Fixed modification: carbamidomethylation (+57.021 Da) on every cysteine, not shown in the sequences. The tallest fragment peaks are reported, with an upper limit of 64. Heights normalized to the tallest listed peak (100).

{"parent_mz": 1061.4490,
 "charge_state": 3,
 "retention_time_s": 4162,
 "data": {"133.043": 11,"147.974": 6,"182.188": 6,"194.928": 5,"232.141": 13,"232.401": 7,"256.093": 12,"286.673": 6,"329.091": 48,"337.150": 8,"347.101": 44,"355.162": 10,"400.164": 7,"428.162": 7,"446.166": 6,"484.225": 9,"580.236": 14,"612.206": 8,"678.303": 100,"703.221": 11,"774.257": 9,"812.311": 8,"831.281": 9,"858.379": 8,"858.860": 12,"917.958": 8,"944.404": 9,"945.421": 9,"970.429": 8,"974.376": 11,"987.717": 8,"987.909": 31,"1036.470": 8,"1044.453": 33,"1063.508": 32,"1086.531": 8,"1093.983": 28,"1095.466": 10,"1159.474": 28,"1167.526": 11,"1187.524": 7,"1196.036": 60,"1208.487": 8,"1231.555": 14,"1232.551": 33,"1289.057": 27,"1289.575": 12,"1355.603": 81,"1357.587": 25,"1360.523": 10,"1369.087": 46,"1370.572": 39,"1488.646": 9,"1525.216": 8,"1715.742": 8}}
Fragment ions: [(232.141, "y2 +GR"), (484.225, "y4 +HD"), (974.376, "y8"), (1159.474, "y10 +GQ"), (580.236, "y10(2+)"), (1355.603, "y12 +PV"), (678.303, "y12(2+)"), (1715.742, "y15 +TCV"), (858.379, "y15(2+)"), (944.404, "y17(2+) +GD"), (987.909, "y18(2+) +S"), (1044.453, "y19(2+) +L"), (1093.983, "y20(2+) +V"), (1167.526, "y21(2+) +F"), (1196.036, "y22(2+) +G"), (1231.555, "y23(2+) +A"), (1289.057, "y24(2+) +D"), (1369.087, "y25(2+) +C"), (347.101, "b3 +EGC"), (446.166, "b4 +V"), (1208.487, "b11"), (1187.524, "y22-NH3(2+)"), (329.091, "b3-H2O"), (428.162, "b4-H2O"), (703.221, "b6-H2O"), (774.257, "b7-H2O"), (831.281, "b8-H2O"), (133.043, "imm C(cam)")]
Assignment: EGCVCDAGFVLSGDTCVPVGQCGCLHDGR 99%
Modified residues: only the fixed ones
Molecular formula: C127H200N40O46S5
Calculated monoisotopic mass: 3181.3144 Da
Cleavages seen: 16 of 28
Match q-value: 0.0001
From protein: IgGFc-binding protein (FCGBP, Q9Y6R7)
Order not shown by the fragments: E1-C3, G13-D14, T15-V17, P18-V19, G20-Q21, C22-L25, H26-D27, G28-R29

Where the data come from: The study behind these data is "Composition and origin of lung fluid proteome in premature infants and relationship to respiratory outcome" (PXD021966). Origin (species): Homo sapiens. Sample details: material: tracheal aspirate; clinical group: intubated premature infant with lung injury. Enzyme: trypsin. MS2 spectra: HCD, acquired on Q Exactive.